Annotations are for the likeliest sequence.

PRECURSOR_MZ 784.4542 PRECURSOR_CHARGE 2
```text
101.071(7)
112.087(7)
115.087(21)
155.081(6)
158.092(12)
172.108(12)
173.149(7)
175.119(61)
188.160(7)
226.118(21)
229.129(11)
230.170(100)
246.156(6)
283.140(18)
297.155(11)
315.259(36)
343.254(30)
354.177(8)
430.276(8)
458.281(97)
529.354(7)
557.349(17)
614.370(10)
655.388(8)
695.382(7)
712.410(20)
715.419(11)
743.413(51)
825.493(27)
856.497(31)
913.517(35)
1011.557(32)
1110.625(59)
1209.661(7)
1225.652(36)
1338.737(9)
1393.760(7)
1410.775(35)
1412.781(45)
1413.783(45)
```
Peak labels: 175.119 is y1 +R | 246.156 is y2 +A | 430.276 is y4 +AL | 655.388 is y6 +PQ | 712.410 is y7 +G | 825.493 is y8 +I | 1011.557 is y10 +GE | 1110.625 is y11 +V | 1225.652 is y12 +D | 343.254 is b1 +[TMT6plex]-I | 458.281 is b2 +D | 557.349 is b3 +V | 614.370 is b4 +G | 743.413 is b5 +E | 856.497 is b6 +I | 913.517 is b7 +G | 1209.661 is b10 +PQA | 158.092 is y1-NH3 | 229.129 is y2-NH3 | 695.382 is y7-NH3 | 315.259 is a1 | 529.354 is a3 | 715.419 is a5 | 155.081 is int(GP) | 226.118 is int(PQ) | 283.140 is int(GPQ) | 297.155 is int(PQA) | 354.177 is int(GPQA) | 101.071 is immonium Q | 112.087 is immonium R-NH3 | 230.170 is tag ion
Hits:
* [TMT6plex]-IDVGEIGPQALAR, very high
Modifications: a TMT 6/10/11-plex tag on the N-terminus | Molecular formula: C66[13C]4H119N18[15N]O21 | Calculated monoisotopic mass: 1566.8932 Da | Precursor error: +0.4 ppm | Share of listed intensity explained: 81% | Backbone bonds with an ion: 11 of 12 | Protein: Hemoglobin subunit epsilon 1 (HBE1, A0A669B8U4) | Protein's organism: Oreochromis niloticus | Precursor neutral mass: 1566.894 Da | Order not fixed by the main ion series: P8-Q9

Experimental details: Organism of origin: Oreochromis niloticus niloticus. Sample details: fraction: 10. Digest: trypsin. The fragmentation method was HCD, and the measurements were made on Q Exactive.